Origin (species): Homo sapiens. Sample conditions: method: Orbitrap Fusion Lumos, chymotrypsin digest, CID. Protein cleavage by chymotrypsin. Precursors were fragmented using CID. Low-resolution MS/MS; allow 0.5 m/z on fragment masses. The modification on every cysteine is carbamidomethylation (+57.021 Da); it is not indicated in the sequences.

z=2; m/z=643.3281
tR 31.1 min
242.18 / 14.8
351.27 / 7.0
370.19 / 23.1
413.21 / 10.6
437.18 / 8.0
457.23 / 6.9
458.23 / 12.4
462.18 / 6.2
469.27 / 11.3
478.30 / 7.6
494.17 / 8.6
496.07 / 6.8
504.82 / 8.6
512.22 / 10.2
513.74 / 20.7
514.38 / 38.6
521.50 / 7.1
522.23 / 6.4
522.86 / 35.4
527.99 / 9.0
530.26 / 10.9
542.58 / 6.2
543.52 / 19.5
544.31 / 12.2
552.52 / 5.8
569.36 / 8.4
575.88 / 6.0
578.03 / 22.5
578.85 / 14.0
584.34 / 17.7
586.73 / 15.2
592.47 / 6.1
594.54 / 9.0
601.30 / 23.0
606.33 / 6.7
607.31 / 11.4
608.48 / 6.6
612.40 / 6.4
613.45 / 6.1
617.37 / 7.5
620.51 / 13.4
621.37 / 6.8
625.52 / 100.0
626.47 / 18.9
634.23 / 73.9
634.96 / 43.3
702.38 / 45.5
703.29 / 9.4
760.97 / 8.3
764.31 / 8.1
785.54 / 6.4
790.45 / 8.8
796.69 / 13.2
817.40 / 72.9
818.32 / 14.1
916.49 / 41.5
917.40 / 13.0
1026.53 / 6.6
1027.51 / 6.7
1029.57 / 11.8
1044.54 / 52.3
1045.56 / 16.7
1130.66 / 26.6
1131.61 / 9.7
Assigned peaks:
- 413.21: y3 +RTH
- 514.38: y4 +T
- 601.30: y5 +S
- 702.38: y6 +T
- 817.40: y7 +D
- 916.49: y8 +V
- 1044.54: y9 +Q
- 522.86: y9²⁺
- 586.73: y10²⁺ +Q
- 242.18: b2 +LQ
- 370.19: b3 +Q
- 469.27: b4 +V
- 584.34: b5 +D
- 1029.57: b9
- 1130.66: b10 +T
- 1026.53: y9-H2O
- 1027.51: y9-NH3
- 634.23: prec-H2O²⁺
- 703.29: y6+i
- 818.32: y7+i
- 917.40: y8+i
- 1045.56: y9+i
- 1131.61: b10+i
Peptide candidates: {"LQQVDTSTRTH": 0.99}
Modifications: none
Precursor error: -0.5 ppm
Explained intensity: 53%
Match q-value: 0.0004
Organism: Homo sapiens
Neutral mass: 1284.642 Da